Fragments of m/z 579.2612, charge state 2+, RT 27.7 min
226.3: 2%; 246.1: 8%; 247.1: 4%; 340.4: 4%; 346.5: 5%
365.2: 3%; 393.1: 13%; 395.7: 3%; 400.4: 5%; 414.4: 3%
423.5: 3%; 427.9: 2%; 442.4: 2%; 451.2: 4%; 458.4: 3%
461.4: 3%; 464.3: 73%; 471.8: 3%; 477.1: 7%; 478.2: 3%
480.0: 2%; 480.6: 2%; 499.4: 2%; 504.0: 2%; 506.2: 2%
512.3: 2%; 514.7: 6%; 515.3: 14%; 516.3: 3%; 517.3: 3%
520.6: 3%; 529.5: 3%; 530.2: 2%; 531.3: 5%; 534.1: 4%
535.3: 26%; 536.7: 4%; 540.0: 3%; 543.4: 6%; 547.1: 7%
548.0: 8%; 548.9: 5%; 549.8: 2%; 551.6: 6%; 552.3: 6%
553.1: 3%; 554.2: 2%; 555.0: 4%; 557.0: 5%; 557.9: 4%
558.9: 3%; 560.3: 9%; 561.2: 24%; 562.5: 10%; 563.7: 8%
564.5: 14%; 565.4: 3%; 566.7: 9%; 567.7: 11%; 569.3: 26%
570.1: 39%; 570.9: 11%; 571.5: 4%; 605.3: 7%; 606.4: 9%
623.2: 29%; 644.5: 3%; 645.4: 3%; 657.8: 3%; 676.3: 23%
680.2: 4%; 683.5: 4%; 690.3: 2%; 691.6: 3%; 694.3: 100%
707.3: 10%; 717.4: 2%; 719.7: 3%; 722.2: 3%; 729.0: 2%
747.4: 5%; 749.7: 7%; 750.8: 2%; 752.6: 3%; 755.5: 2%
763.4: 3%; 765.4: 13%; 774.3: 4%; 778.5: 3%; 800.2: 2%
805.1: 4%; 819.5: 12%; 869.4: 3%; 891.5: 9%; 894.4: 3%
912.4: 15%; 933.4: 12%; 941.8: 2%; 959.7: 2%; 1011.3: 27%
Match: YESATAAAM(+15.99)VQ (confident)
Elemental formula: C48H76N12O19S
Precursor mass error: +0.7 ppm
Intensity explained: 52%
Backbone bonds with an ion: 8 of 10
Order not fixed by the main ion series: Y1-S3
Peaks accounted for: y2+ at 246.1; y3+ at 393.1; b4+ at 451.2; y4+ at 464.3; b5-H2O+ at 534.1; y5+ at 535.3; b5+ at 552.3; b5+ isotope at 553.1; prec-H2O++ at 570.1; b6-H2O+ at 605.3; y6+ at 606.4; b6+ at 623.2; b7-H2O+ at 676.3; y7-NH3+ at 690.3; b7+ at 694.3; y7+ at 707.3; b8-H2O+ at 747.4; b8+ at 765.4; y8+ at 778.5; b9-H2O+ at 894.4; b9+ at 912.4; b10+ at 1011.3

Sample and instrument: organism=Magallana gigas. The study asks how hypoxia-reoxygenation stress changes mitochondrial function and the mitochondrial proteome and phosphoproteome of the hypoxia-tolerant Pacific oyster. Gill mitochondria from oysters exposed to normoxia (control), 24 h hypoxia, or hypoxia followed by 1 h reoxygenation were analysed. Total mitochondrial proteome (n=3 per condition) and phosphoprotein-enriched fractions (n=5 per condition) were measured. Experimental condition: material: gill mitochondria. The digest was prepared with trypsin. The experiment used CID for fragmentation. MS2 resolution: low (0.5 m/z tolerance).